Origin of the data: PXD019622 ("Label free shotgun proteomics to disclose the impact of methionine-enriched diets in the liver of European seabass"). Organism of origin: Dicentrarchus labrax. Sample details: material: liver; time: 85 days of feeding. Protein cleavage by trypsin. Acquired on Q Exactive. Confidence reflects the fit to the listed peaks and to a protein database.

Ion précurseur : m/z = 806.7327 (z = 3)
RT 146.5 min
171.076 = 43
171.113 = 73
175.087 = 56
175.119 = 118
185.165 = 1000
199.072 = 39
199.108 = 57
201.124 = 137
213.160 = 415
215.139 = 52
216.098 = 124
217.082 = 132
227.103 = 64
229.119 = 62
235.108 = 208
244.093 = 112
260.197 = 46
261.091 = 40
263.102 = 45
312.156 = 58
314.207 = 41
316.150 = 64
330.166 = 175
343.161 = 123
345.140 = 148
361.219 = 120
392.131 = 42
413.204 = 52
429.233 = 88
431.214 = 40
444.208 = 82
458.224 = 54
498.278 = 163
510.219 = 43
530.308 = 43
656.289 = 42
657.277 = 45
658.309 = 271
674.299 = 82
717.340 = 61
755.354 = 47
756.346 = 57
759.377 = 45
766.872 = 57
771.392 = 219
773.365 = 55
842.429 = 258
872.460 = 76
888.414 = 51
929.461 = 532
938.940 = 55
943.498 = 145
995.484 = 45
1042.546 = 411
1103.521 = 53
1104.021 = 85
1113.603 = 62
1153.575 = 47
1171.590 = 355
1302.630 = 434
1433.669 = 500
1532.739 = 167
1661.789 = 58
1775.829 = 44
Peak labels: {"y1": 175.12, "a2": 185.17, "TD-18 internal": 199.07, "VT internal": 201.12, "b2": 213.16, "LT internal": 215.14, "TN internal": 216.10, "TD internal": 217.08, "DL internal": 229.12, "NE internal": 244.09, "ME internal": 261.09, "TDL-18 internal": 312.16, "b3": 314.21, "VTD internal": 316.15, "TDL internal": 330.17, "NEV internal": 343.16, "TNE internal": 345.14, "y3": 361.22, "MME internal": 392.13, "y7-17^2": 413.20, "b4": 429.23, "TDLT internal": 431.21, "DLTN internal": 444.21, "LTNE internal": 458.22, "y4": 498.28, "y5": 658.31, "y12^2": 717.34, "y13^2": 766.87, "y6": 771.39, "y7": 842.43, "y15^2": 888.41, "y8": 929.46, "y16^2": 938.94, "y17^2": 995.48, "y9": 1042.55, "y19^2": 1103.52, "y19^2 iso1": 1104.02, "y10-18": 1153.58, "y10": 1171.59, "y11": 1302.63, "y12": 1433.67, "y13": 1532.74, "y14": 1661.79, "y15": 1775.83}
Sequence: LVTDLTNEVMMELSALC[Carbamidomethyl]HSVR
Chance of being right: 0.99
Calculated monoisotopic mass: 2417.1753 Da; Intensity explained: 84%; Backbone bonds with an ion: 18 of 20; Order taken from the database: L1-V2, S19-V20